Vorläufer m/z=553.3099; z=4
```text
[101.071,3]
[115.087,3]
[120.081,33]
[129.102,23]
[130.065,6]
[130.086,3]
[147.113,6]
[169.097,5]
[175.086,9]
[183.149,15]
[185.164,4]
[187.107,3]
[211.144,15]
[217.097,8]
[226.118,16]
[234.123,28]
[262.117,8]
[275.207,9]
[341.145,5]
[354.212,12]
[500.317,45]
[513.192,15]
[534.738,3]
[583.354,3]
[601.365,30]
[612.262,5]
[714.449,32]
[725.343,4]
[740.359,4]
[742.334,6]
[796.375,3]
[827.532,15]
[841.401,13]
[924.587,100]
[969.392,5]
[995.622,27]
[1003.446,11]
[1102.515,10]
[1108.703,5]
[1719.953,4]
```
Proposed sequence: NFTKPQDGDVIAPLITPQKK - 99%
Molecular formula: C100H164N26O30; Explained intensity: 87%; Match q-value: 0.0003; Precursor neutral mass: 2209.210 Da; Order not shown by the fragments: N1-F2, T3-K4, P5-D9, P17-Q18
Peak labels:
ion	m/z
y8	924.59
y4	500.32
imm. F	120.08
y6	714.45
y5	601.37
a2	234.12
y9	995.62
y1-H2O	129.10
internal PQ	226.12
y7	827.53
internal PQDGD	513.19
internal PL-CO	183.15
internal PL	211.14
internal KPQ	354.21
b9	1003.45
b10	1102.52
y2	275.21
b2	262.12
y1	147.11
internal PQDGDV	612.26
internal PQD	341.15
y10	1108.70
internal AP	169.10
y16	1719.95
imm. Q	101.07
y1-NH3	130.09
y5-H2O	583.35

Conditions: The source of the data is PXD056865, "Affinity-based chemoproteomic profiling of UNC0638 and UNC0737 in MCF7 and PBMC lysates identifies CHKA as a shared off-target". Material from Homo sapiens was analysed. Experimental condition: strain: peripheral blood mononuclear cells; material: whole cell lysate; extract: affinity pull-down on immobilised UNC0965 (biotinylated UNC0638). Cleaved with trypsin. The mass spectrometer was Q Exactive. Where isotope peaks gave a fragment's charge, it was converted to its singly charged m/z.